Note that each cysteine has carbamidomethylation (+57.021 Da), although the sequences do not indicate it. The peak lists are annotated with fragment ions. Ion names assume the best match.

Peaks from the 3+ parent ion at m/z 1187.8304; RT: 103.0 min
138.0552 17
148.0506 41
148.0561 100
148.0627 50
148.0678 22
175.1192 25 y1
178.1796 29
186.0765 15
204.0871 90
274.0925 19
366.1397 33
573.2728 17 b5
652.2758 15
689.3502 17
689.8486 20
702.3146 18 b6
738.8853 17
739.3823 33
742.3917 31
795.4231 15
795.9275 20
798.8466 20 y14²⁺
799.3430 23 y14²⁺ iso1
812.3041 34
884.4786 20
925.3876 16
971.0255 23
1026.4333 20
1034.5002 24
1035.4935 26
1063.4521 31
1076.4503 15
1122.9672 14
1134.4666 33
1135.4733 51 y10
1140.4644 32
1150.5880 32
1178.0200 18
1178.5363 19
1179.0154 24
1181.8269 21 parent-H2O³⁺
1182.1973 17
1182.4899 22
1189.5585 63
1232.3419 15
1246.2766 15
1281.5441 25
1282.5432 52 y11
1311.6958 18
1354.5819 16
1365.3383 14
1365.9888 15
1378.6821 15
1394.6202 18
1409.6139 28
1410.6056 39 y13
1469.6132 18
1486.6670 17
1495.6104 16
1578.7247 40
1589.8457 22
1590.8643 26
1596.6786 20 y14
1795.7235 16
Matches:
  NVEMVEGDQGQMCINMEWGAFGDN[Deamidated]GCLDDIR (confidence 0.55)
  another sequence or form (confidence 0.45)
Neutral mass: 3560.469 Da

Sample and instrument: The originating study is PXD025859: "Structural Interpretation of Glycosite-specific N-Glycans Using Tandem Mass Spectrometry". Sample conditions: organism: Mus musculus; material: brain; treatment: untreated; extract: MAX glycopeptide enrichment. The protein sample was treated with trypsin for digestion. The measurements used Orbitrap Fusion Lumos as the mass spectrometer and HCD for fragmentation.